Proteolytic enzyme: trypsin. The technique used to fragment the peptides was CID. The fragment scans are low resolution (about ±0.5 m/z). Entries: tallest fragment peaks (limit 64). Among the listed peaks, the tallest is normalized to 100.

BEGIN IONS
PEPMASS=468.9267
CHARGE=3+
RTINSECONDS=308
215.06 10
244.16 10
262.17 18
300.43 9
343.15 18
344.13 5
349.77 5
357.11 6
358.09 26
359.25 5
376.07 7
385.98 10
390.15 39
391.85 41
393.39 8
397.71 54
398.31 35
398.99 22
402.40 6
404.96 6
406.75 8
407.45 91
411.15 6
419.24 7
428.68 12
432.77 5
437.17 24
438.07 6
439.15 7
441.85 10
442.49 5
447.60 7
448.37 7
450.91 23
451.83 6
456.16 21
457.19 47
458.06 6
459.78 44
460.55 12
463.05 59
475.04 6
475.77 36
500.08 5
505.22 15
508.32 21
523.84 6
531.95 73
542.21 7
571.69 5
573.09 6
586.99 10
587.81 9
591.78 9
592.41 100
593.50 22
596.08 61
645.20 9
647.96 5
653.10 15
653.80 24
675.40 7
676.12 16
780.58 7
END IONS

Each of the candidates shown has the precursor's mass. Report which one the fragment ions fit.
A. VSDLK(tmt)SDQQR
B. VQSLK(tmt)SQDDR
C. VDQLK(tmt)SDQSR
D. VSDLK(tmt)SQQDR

(C)
The b and y ions that match come to 1 for A, 5 for B, 14 for C and 1 for D.

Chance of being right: 0.99
Peak annotations: 215.06 is b2, 244.16 is y2-H2O, 262.17 is y2, 343.15 is b3, 390.15 is y3, 397.71 is y8+++, 407.45 is b5++, 441.85 is b6-H2O++, 450.91 is b6++, 456.16 is b4, 463.05 is precursor-H2O+++, 475.77 is y6++, 505.22 is y4, 508.32 is b7++, 531.95 is y7++, 586.99 is y8-H2O++, 596.08 is y8++, 653.80 is y9++